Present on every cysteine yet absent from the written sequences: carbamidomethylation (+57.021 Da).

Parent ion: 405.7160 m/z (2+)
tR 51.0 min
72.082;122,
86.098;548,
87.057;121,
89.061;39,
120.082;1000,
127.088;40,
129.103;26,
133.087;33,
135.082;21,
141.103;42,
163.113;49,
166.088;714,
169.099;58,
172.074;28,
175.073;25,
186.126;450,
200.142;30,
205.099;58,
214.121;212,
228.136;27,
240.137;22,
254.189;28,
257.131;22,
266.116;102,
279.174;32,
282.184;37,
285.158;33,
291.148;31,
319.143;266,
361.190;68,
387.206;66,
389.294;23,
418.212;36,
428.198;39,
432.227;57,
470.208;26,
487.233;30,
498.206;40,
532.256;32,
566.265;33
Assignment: NVFGNLF
Est. probability: 30%
Lower-ranked matches: NIFGNVF, probability 30%; anything else, probability 40%
Measured neutral mass: 809.417 Da
Explained peaks (top candidate): Imm-F = 120.082, y1 = 166.088, Imm-L/I = 86.098, a2 = 186.126, internal FGN = 319.143, b2 = 214.121, Imm-V = 72.082, a1 = 87.057, b3 = 361.190, internal FG = 205.099, y4-H2O = 432.227, b4 = 418.212, internal GNL = 285.158, b5 = 532.256, y2 = 279.174, internal NL-CO = 200.142, internal GN = 172.074, internal NL = 228.136

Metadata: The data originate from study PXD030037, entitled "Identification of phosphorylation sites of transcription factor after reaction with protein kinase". Species: Malus domestica. Conditions of this sample: extract: in-gel chymotrypsin digest. The digest was prepared with chymotrypsin. The instrument was Q Exactive.